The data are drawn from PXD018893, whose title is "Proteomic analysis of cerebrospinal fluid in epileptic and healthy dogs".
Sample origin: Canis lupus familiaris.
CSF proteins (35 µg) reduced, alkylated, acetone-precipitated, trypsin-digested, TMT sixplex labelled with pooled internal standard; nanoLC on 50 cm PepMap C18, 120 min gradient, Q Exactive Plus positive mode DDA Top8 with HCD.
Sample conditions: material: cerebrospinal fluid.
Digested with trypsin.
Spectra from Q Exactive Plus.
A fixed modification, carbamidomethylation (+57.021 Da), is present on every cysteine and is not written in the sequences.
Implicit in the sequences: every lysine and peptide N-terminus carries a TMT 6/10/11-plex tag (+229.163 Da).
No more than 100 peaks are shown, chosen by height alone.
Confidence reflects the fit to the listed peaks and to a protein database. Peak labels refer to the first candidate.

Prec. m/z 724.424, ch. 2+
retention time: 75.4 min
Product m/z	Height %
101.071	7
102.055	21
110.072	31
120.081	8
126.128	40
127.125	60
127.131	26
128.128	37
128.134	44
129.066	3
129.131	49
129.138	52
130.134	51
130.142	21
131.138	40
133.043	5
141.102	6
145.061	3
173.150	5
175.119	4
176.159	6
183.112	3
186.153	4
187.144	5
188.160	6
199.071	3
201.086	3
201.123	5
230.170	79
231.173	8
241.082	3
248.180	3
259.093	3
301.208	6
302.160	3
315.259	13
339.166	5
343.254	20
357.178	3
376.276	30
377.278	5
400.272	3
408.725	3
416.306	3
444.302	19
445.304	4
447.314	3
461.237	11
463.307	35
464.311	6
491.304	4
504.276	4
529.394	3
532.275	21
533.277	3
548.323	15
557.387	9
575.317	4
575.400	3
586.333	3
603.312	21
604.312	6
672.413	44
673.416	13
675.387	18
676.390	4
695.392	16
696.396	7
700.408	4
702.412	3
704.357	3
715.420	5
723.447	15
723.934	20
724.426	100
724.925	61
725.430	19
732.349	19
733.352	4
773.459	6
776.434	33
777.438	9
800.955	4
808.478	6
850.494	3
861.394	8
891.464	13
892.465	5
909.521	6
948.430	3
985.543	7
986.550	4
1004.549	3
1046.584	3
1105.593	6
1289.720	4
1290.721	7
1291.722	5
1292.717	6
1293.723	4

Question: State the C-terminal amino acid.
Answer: Lysine (K).

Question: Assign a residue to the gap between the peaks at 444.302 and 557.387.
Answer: Gap: 113.085 | Match: leucine or isoleucine (L/I) | Residue mass: 113.084

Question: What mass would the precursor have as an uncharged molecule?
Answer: Take the m/z, subtract 1.00728, multiply what remains by 2, and you get 1446.833 Da.

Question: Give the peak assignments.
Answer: 376.276: y1 +K, 463.307: y2 +S, 675.387: y4 +PD, 776.434: y5 +T, 891.464: y6 +N(deam), 1004.549: y7 +I, 1105.593: y8 +T, 343.254: b1 +L, 444.302: b2 +T, 557.387: b3 +I, 672.413: b4 +N(deam), 773.459: b5 +T, 985.543: b7 +PD, 315.259: a1, 416.306: a2, 529.394: a3, 715.420: prec-H2O++, 724.426: prec++, 230.170: tag ion, 126.128: reporter ion, 127.125: reporter ion, 127.131: reporter ion, 128.128: reporter ion, 128.134: reporter ion, 129.131: reporter ion, 129.138: reporter ion, 130.134: reporter ion, 130.142: reporter ion, 131.138: reporter ion, 231.173: tag ion iso1, 377.278: y1 iso1, 445.304: b2 iso1, 464.311: y2 iso1, 673.416: b4 iso1, 676.390: y4 iso1, 724.925: prec++ iso1, 725.430: prec++ iso2, 777.438: y5 iso1, 892.465: y6 iso1, 986.550: b7 iso1

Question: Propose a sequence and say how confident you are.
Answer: LTIN(deam)TPDSK (99%)

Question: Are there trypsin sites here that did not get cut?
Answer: No site was missed.

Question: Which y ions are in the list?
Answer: y1, y2, y4, y5, y6, y7 and y8.